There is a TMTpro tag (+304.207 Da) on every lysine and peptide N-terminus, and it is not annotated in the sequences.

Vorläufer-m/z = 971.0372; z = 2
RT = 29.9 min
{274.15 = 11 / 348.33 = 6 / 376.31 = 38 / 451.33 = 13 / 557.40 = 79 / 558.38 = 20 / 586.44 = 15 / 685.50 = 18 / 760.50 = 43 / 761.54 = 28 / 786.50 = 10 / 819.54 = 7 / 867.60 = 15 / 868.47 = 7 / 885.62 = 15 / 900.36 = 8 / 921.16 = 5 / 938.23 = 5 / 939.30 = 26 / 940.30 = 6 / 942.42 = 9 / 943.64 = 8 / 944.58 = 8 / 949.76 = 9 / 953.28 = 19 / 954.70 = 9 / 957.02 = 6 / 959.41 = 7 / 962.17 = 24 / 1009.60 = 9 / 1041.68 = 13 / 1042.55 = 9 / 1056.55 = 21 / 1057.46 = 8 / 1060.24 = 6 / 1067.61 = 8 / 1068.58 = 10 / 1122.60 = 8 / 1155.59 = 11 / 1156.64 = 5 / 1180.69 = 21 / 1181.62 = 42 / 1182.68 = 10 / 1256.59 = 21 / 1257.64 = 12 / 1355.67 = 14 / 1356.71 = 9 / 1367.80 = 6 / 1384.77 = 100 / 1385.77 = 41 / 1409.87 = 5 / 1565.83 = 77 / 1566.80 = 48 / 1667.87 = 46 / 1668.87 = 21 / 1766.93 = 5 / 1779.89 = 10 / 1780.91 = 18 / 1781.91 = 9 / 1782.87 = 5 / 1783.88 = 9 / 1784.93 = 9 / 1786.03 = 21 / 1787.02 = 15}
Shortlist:
- APIVTVGVNNDPADVR, probability 99%
PTMs: only the fixed ones | Elemental formula: C78[13C]7H142N22[15N]2O27 | Theoretical neutral mass: 1940.0652 Da | Precursor error: -2.7 ppm | Bonds covered: 9 of 15 | From protein: Condensin complex subunit 3 (NCAPG, Q9BPX3) | Location: 471-486 | Measured neutral mass: 1940.060 Da | Residues the ladder does not order: P2-I3, G7-V8, N9-D11, P12-D14
What each peak is:
{274.15 = 11 y2 / 348.33 = 6 a1 / 376.31 = 38 b1 / 451.33 = 13 n/a / 557.40 = 79 y5 / 558.38 = 20 n/a / 586.44 = 15 b3 / 685.50 = 18 b4 / 760.50 = 43 n/a / 761.54 = 28 n/a / 786.50 = 10 b5 or y7 / 819.54 = 7 n/a / 867.60 = 15 b6-H2O / 868.47 = 7 b6-H2O+i / 885.62 = 15 b6 / 900.36 = 8 y8 / 921.16 = 5 n/a / 938.23 = 5 n/a / 939.30 = 26 n/a / 940.30 = 6 n/a / 942.42 = 9 n/a / 943.64 = 8 n/a / 944.58 = 8 n/a / 949.76 = 9 n/a / 953.28 = 19 n/a / 954.70 = 9 n/a / 957.02 = 6 n/a / 959.41 = 7 n/a / 962.17 = 24 parent-H2O²⁺ / 1009.60 = 9 n/a / 1041.68 = 13 b8 / 1042.55 = 9 b8+i / 1056.55 = 21 y10 / 1057.46 = 8 y10+i / 1060.24 = 6 n/a / 1067.61 = 8 n/a / 1068.58 = 10 n/a / 1122.60 = 8 n/a / 1155.59 = 11 y11 / 1156.64 = 5 y11+i / 1180.69 = 21 n/a / 1181.62 = 42 n/a / 1182.68 = 10 n/a / 1256.59 = 21 y12 / 1257.64 = 12 y12+i / 1355.67 = 14 y13 / 1356.71 = 9 y13+i / 1367.80 = 6 b11-NH3 / 1384.77 = 100 b11 / 1385.77 = 41 b11+i / 1409.87 = 5 n/a / 1565.83 = 77 y15 / 1566.80 = 48 y15+i / 1667.87 = 46 b14 / 1668.87 = 21 b14+i / 1766.93 = 5 b15 / 1779.89 = 10 n/a / 1780.91 = 18 n/a / 1781.91 = 9 n/a / 1782.87 = 5 n/a / 1783.88 = 9 n/a / 1784.93 = 9 n/a / 1786.03 = 21 n/a / 1787.02 = 15 n/a}

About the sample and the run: Sample origin: Homo sapiens. Recorded for this sample: strain: HEK293T; material: cultured cells; extract: AHA-labelled newly synthesized proteins, streptavidin enrichment. Proteins were subjected to digestion with trypsin. Data were collected with CID fragmentation on Orbitrap Fusion Lumos. Fragments were measured at unit resolution, so match them within 0.5 m/z.